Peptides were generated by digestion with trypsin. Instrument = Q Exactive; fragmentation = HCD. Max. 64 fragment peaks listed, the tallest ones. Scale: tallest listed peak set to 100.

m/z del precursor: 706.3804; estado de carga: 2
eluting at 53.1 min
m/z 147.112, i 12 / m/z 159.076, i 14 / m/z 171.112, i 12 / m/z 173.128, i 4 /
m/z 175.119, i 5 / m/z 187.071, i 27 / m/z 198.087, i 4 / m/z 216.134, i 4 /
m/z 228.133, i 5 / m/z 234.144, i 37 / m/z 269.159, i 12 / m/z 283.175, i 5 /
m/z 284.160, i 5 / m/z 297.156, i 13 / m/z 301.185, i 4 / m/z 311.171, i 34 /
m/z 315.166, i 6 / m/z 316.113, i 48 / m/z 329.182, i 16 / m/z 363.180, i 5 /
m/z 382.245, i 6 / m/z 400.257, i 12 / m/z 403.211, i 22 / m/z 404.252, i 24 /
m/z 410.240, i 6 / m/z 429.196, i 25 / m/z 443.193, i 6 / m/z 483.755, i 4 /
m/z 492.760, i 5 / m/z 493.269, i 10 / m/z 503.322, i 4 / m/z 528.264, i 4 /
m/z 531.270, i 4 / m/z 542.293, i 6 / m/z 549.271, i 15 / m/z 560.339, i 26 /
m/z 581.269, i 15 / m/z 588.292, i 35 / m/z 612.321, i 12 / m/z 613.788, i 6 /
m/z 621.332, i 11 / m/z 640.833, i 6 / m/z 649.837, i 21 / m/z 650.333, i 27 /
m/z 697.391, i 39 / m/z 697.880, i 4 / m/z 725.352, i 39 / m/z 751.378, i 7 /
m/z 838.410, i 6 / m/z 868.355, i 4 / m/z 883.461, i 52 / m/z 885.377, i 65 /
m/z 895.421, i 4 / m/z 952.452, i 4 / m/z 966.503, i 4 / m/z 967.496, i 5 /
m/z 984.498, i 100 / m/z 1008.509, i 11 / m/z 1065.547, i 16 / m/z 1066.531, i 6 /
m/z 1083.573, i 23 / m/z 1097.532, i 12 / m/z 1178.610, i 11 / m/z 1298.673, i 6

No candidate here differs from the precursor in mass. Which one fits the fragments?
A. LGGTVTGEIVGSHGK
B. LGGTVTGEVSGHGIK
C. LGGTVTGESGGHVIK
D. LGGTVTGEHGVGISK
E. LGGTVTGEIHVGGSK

Option D, LGGTVTGEHGVGISK. Matched b and y ion counts: 13 for A, 13 for B, 13 for C, 20 for D and 15 for E.

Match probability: 0.99
Assignments:
147.112 → y1
234.144 → y2
404.252 → y4
503.322 → y5
560.339 → y6
697.391 → y7
883.461 → y9
984.498 → y10
492.760 → y10^2+
1083.573 → y11
542.293 → y11^2+
621.332 → y13^2+
1298.673 → y14
649.837 → y14^2+
171.112 → b2
228.133 → b3
329.182 → b4
1008.509 → b11
1065.547 → b12
1178.610 → b13
216.134 → y2-H2O
966.503 → y10-H2O
967.496 → y10-NH3
483.755 → y10-H2O^2+
612.321 → y13-H2O^2+
640.833 → y14-H2O^2+
311.171 → b4-H2O
410.240 → b5-H2O
301.185 → a4
697.880 → precursor-NH3^2+
159.076 → int GT
187.071 → int GE
315.166 → int GGTV
650.333 → y14^2+ isotope